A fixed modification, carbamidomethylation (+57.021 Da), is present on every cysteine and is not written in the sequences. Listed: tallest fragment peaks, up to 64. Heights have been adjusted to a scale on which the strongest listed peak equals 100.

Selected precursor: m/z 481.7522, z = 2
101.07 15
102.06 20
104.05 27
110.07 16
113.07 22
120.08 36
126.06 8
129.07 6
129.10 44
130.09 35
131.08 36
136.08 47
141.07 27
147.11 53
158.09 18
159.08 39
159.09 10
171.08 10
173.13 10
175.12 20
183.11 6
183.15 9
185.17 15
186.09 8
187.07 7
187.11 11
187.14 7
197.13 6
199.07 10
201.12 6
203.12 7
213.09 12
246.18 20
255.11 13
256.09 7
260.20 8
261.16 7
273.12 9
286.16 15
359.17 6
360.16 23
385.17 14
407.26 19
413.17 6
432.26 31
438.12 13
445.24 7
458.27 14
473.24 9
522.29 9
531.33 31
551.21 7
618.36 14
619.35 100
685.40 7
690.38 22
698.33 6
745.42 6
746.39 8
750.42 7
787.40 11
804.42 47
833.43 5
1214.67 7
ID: GTNAPDFLK
Certainty: high, 99%
Mods: none
Elemental formula: C43H67N11O14
Calculated mass: 961.4869 Da
Mass error: +3.1 ppm
Share of listed intensity explained: 53%
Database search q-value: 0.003
Order taken from the database: G1-T2
Peak labels: y_1 at 147.11, y_2 at 260.20, y_3 at 407.26, y_4 at 522.29, y_5 at 619.35, y_6 at 690.38, y_7 at 804.42, b_2 at 159.08, b_3 at 273.12, y_1-H2O at 129.10, y_1-NH3 at 130.09, y_7-NH3 at 787.40, b_2-H2O at 141.07, b_3-H2O at 255.11, b_3-NH3 at 256.09, a_2 at 131.08, precursor-NH3++ at 473.24, NA-CO internal at 158.09, NA internal at 186.09, PD internal at 213.09, PDF internal at 360.16, Imm-F at 120.08

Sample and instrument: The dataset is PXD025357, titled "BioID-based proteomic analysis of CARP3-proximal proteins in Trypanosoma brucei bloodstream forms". The sample comes from Trypanosoma brucei. The sample: material: cells; time: bloodstream form. The protease used was trypsin. Instrument of acquisition: Q Exactive. Charge deconvolution was applied to those fragments whose charge was readable.